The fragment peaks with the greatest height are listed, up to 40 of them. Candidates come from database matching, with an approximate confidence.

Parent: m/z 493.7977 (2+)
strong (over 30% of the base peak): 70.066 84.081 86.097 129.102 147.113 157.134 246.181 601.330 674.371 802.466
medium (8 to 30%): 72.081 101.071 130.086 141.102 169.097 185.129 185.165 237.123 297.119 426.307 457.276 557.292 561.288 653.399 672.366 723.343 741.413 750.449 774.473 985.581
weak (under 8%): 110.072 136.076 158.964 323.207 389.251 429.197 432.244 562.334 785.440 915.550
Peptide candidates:
- AIKLEADVK	high
Modified residues: none; Elemental formula: C44H79N11O14; Precursor error: +0.1 ppm; Bonds covered: 7 of 8; Protein match: histidine kinase (NVIE_001570, A0A060HME2); Position in protein: 499-507; Organism: Nitrososphaera viennensis; Order taken from the database: A6-D7
Peak labels:
72.081 → imm V
84.081 → imm K-NH3
86.097 → imm L/I
129.102 → y1-H2O
130.086 → y1-NH3
147.113 → y1
157.134 → a2
185.129 → b2
246.181 → y2
426.307 → b4
429.197 → internal-LEAD
432.244 → y4
561.288 → y5
674.371 → y6
741.413 → b7
785.440 → y7-NH3
802.466 → y7
915.550 → y8

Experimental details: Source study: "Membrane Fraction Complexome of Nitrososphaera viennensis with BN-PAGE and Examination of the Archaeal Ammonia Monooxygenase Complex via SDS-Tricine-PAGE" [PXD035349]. Sample species: Nitrososphaera viennensis EN76. Sample details: strain: EN76; material: membrane fraction; medium: freshwater medium with ammonium chloride and pyruvate; setting: continuous bioreactor culture; extract: n-dodecyl-beta-D-maltoside solubilised membrane proteins, gel bands. Proteolysis: trypsin. The peptides were measured on Q Exactive HF. Fragment peaks have been charge-reduced to 1+ wherever their charge could be determined.